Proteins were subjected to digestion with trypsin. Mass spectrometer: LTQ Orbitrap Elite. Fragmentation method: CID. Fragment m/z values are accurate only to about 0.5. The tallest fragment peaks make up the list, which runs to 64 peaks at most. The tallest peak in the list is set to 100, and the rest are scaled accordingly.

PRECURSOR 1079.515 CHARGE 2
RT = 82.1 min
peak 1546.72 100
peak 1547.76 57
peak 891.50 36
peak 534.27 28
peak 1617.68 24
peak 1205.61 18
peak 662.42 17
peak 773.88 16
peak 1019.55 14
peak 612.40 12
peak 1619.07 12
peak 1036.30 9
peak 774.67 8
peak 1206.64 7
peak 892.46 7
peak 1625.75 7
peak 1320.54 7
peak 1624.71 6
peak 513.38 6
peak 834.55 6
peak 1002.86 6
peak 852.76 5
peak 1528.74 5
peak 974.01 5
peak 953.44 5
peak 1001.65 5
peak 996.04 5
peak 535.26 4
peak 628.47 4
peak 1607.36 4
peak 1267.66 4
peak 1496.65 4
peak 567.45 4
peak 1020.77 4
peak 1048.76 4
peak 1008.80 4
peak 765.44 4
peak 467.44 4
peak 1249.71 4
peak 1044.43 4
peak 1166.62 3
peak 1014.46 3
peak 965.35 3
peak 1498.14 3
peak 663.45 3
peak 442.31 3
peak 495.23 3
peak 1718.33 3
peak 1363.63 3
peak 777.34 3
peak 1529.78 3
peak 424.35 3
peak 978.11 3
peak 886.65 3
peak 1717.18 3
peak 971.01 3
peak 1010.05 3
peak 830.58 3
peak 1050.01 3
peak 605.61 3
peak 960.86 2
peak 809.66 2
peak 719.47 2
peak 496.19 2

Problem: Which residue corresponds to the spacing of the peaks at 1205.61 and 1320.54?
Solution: A gap of 114.93 fits aspartate (D), residue mass 115.03.

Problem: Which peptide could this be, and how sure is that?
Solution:
#1 LVGGDVAPEDWQGGDGAPVYR [0.99]

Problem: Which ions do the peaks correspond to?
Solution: {"b(5)-H2O": 424.35, "b(5)": 442.31, "a(6)": 513.38, "y(4)": 534.27, "y(4) M+1": 535.26, "b(7)": 612.40, "y(6)": 662.42, "y(6) M+1": 663.45, "y(14)++": 773.88, "y(7)": 777.34, "y(8)": 834.55, "y(9)": 891.50, "y(9) M+1": 892.46, "b(10)": 953.44, "y(10)": 1019.55, "y(11)": 1205.61, "y(11) M+1": 1206.64, "b(12)-H2O": 1249.71, "b(12)": 1267.66, "y(12)": 1320.54, "b(14)-H2O": 1363.63, "b(15)": 1496.65, "y(14)-H2O": 1528.74, "y(14)": 1546.72, "y(14) M+1": 1547.76, "y(15)": 1617.68, "b(17)": 1624.71, "b(17) M+1": 1625.75}

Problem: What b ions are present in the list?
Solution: b5, b7, b10, b12, b15 and b17.

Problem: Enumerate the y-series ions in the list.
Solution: y4, y6, y7, y8, y9, y10, y11, y12, y14 and y15.

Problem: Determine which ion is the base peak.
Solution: At m/z 1546.72 the ion is y(14), which denotes the last 14 residues (PEDWQGGDGAPVYR), charge 1+.